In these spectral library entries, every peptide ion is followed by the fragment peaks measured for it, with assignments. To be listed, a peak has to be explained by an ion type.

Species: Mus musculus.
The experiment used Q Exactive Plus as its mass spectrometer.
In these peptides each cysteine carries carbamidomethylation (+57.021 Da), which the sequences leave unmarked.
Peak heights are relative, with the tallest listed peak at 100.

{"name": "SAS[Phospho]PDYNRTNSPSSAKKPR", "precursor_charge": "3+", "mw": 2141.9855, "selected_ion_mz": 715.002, "peaks": [[159.0758, 14, "b2"], [228.0969, 16, "b3-H3PO4"], [272.1707, 7, "y2"], [326.0735, 11, "b3"], [400.2649, 8, "y3"], [435.7597, 24, "y8++"], [479.2762, 8, "y9++"], [528.3618, 8, "y4"], [588.2581, 5, "b11-H3PO4++"], [599.3940, 7, "y5"], [606.6443, 46, "y16+++"], [662.3133, 9, "y17+++"], [682.3397, 100, "parent-H3PO4+++"], [686.4291, 8, "y6"], [721.8922, 11, "y13++"], [773.4630, 12, "y7"], [803.4235, 32, "y14++"], [860.9376, 16, "y15++"], [870.5126, 22, "y8"], [900.9510, 8, "y16-NH3++"], [909.4633, 55, "y16++"], [943.9754, 10, "y17-H3PO4++"]]}
Confidence: very high, 98%